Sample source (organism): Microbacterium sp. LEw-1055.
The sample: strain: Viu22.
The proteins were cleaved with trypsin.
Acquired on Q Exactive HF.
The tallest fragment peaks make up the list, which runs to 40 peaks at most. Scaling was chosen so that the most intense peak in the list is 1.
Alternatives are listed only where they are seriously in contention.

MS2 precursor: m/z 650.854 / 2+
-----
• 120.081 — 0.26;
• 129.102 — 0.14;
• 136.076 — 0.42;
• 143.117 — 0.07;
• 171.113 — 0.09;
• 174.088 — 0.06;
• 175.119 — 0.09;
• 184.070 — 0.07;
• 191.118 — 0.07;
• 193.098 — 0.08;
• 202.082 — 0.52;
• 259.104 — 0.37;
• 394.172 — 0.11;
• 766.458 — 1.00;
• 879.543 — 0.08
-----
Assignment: NSGYLPGINLPR [strong, 90%]
Modifications: none
Formula: C58H93N17O17
Calculated monoisotopic mass: 1299.6935 Da
Observed mass: 1299.693 Da
Order not fixed by the main ion series: N1-S2, P6-P11
What each peak is: 136.08 = imm(Y), 143.12 = internal GI-28, 171.11 = internal GI, 174.09 = a2, 175.12 = y1, 184.07 = b2-18, 202.08 = b2, 259.10 = b3, 766.46 = y7, 879.54 = y8